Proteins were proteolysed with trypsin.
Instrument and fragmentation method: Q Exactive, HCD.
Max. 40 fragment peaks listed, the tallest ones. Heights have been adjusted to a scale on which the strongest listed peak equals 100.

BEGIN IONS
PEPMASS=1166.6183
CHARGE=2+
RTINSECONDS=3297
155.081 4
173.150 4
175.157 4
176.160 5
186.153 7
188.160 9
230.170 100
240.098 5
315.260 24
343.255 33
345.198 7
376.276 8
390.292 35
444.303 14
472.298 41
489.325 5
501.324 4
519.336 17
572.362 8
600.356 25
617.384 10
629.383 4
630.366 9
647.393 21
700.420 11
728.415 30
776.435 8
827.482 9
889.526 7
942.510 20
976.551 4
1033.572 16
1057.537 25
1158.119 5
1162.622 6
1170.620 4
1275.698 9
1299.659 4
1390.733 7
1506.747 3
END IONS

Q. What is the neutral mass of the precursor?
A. A neutral mass of 2331.222 Da follows from (m/z − 1.00728) × 2.

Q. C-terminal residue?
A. Residue: lysine (K).

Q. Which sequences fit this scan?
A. [TMT6plex]-LEQQVDDLEGSLEQE[Methyl]K[TMT6plex] [good]

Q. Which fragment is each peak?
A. tag ion 230.170, a1+ 315.260, b1+ 343.255, y1+ 376.276, a2+ 444.303, b2+ 472.298, y2-H2O+ 501.324, y2+ 519.336, a3+ 572.362, b3+ 600.356, y3-H2O+ 629.383, y3-NH3+ 630.366, y3+ 647.393, a4+ 700.420, b4+ 728.415, y4+ 776.435, b5+ 827.482, y5+ 889.526, b6+ 942.510, y6+ 976.551, y7+ 1033.572, b7+ 1057.537, y8+ 1162.622, b8+ 1170.620, y9+ 1275.698, b9+ 1299.659, y10+ 1390.733

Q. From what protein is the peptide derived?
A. Myosin-2 (Myh2, G3UW82), residues 1034 to 1049 (other genes whose proteins hold it: 5).

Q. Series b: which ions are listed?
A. b1, b2, b3, b4, b5, b6, b7, b8 and b9.

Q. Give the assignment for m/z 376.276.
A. At m/z 376.276 the ion is y1+, which denotes the last residue (K), charge 1+.